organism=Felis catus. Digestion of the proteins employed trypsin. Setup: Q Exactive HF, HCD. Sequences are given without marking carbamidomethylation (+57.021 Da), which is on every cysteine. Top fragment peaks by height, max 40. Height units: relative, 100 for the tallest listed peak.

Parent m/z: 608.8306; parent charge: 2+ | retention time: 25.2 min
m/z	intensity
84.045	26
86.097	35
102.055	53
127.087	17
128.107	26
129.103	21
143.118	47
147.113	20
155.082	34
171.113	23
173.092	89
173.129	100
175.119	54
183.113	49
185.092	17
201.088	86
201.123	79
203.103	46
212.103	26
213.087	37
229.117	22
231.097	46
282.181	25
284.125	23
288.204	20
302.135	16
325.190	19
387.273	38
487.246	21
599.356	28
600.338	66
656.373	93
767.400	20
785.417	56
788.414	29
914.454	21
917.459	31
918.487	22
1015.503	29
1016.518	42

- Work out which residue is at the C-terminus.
  Lysine, written K.

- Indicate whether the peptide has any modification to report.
  Modifications to report: none.

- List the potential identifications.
  VTVESTPNLEK
Chance of being right: 0.99

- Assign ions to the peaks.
  y1 at 147.11; y5 at 600.34; y7 at 788.41; y8 at 917.46; y9 at 1016.52; b2 at 201.12; y1-H2O at 129.10; b2-H2O at 183.11; b3-H2O at 282.18; a2 at 173.13; internal PNL at 325.19; imm. E-H2O at 84.05; imm. L/I at 86.10; imm. E at 102.06
Looks chimeric with: AETEEGPDVLR (2+), giving y1 at 175.12; b2 at 201.09; y2 at 288.20; b3 at 302.14; y3 at 387.27; y6 at 656.37; y7 at 785.42; y8 at 914.45; y9 at 1015.50